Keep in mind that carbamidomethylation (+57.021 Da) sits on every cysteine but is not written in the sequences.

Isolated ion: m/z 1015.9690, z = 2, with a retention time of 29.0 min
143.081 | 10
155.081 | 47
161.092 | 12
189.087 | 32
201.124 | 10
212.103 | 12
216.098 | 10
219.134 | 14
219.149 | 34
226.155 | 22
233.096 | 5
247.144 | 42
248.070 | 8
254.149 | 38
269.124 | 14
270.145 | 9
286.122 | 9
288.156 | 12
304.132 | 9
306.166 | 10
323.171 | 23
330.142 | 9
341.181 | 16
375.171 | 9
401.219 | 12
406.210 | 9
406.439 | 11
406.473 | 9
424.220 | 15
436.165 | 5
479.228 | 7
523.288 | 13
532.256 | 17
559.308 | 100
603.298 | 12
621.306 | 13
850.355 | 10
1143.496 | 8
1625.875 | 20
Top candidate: FVMTAASCFQSQNPGVSTV (90%)
Modifications: only the fixed ones
Monoisotopic mass: 2029.9237 Da
Mass error: -0.1 ppm
Bonds covered: 7 of 18
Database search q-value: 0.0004
Protein match: Azurocidin (AZU1, P20160)
Protein positions: 61-79
Termini: one end was not made by the enzyme
Order not shown by the fragments: F1-V2, M3-T4, S7-Q10, S11-N13, P14-V16, T18-V19
What each peak is:
143.081  int(AA)
155.081  int(PG)
161.092  int(ST-CO)
189.087  int(ST)
201.124  y2-H2O
212.103  int(NP)
216.098  int(QS)
219.134  y2
219.149  a2
233.096  int(MT)
247.144  b2
248.070  int(SC)
254.149  int(PGV)
269.124  int(NPG)
286.122  int(MTA-H2O)
288.156  y3-H2O
304.132  int(MTA)
306.166  y3
330.142  int(SQN)
341.181  int(PGVS)
375.171  int(MTAA)
436.165  int(CFQ)
479.228  b4
532.256  b5-H2O
559.308  y6
603.298  b6-H2O
621.306  b6
850.355  b8-H2O
1143.496  b10

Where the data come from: Sample source (organism): Homo sapiens. Sample details: material: neutrophil extracellular trap proteins (nuclease-released); treatment: A23187 (calcium ionophore); dose: 3.8 µM; time: 4 h stimulation; medium: RPMI 1640 with 2% human AB serum. Digestion: trypsin. Acquisition was done on Q Exactive.